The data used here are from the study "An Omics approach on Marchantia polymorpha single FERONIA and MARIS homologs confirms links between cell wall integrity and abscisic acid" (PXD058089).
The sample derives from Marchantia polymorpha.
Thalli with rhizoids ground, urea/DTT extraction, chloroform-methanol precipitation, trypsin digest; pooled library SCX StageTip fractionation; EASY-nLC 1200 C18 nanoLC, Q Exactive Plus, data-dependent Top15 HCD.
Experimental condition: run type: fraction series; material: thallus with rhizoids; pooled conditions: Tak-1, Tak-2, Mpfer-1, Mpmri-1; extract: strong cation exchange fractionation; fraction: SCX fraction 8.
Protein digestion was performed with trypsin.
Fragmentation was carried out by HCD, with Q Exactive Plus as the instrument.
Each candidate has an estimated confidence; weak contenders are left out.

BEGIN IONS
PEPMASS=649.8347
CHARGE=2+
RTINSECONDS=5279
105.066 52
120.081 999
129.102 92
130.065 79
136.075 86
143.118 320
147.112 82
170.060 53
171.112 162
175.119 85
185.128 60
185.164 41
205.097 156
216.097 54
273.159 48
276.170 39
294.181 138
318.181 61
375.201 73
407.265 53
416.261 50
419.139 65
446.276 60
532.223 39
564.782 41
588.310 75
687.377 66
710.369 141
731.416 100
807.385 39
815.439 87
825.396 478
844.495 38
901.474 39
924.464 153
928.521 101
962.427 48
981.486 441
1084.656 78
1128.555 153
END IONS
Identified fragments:
ion	m/z
imm F	120.081
y1-H2O	129.102
a2	143.118
y1	147.112
b2	171.112
int FG	205.097
y2-H2O	276.170
y2	294.181
b3	318.181
b4	375.201
y3	407.265
int DSTD	419.139
y10++	564.782
y6	710.369
y7-H2O	807.385
y7	825.396
y8	924.464
y9	981.486
y10	1128.555
Candidate sequences:
#1 GLFGVDSTDIFK (99%)
Modified residues: none | Chemical formula: C60H91N13O19 | Calculated monoisotopic mass: 1297.6554 Da | Precursor mass error: -0.4 ppm | Matched intensity: 73% | Bonds covered: 8 of 11 | Protein: DM2 domain-containing protein (AXG93_3241s1070, A0A176W7R5) | Observed mass: 1297.655 Da